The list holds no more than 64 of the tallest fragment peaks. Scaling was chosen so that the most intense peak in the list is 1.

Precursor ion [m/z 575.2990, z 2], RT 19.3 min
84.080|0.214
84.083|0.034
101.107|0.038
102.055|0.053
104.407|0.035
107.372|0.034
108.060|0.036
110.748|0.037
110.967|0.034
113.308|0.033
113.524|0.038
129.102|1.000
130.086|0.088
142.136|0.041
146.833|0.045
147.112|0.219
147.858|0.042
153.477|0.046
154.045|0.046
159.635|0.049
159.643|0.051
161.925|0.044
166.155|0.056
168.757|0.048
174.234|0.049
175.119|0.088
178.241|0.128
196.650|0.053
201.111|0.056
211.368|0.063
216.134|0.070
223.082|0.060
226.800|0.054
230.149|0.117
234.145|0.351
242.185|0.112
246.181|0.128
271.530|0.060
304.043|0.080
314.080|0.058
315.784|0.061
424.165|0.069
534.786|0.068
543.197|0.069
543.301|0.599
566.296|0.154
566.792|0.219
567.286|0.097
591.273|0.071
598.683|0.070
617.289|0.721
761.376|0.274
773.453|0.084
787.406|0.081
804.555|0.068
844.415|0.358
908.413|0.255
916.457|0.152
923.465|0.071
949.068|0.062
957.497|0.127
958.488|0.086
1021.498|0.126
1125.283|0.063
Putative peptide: KLM(+15.99)GINNESK
Certainty: 99%
Modified residues: oxidation on M3
Backbone bonds with an ion: 7 of 9
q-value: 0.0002
Precursor neutral mass: 1148.583 Da
Order not shown by the fragments: G4-I5
What each peak is: {"84.080": "immonium K-NH3", "101.107": "a1", "102.055": "immonium E", "129.102": "y1-H2O", "130.086": "y1-NH3", "147.112": "y1", "216.134": "y2-H2O", "234.145": "y2", "242.185": "b2", "543.301": "prec-CH4SO^2+", "566.296": "prec-H2O^2+", "566.792": "prec-NH3^2+", "591.273": "y5", "761.376": "y7", "787.406": "b7", "844.415": "y8-CH4SO", "908.413": "y8", "916.457": "b8", "957.497": "y9-CH4SO", "1021.498": "y9"}

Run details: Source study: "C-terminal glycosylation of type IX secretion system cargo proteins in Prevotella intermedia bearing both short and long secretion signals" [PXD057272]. The sample is from Prevotella intermedia ATCC 25611 = DSM 20706. Sample conditions: strain: ATCC 25611; medium: brain-heart infusion and tryptic soy broth with hemin, vitamin K and cysteine; time: 24 h growth. Peptides were generated by digestion with trypsin. Instrument: Orbitrap Fusion Lumos, HCD.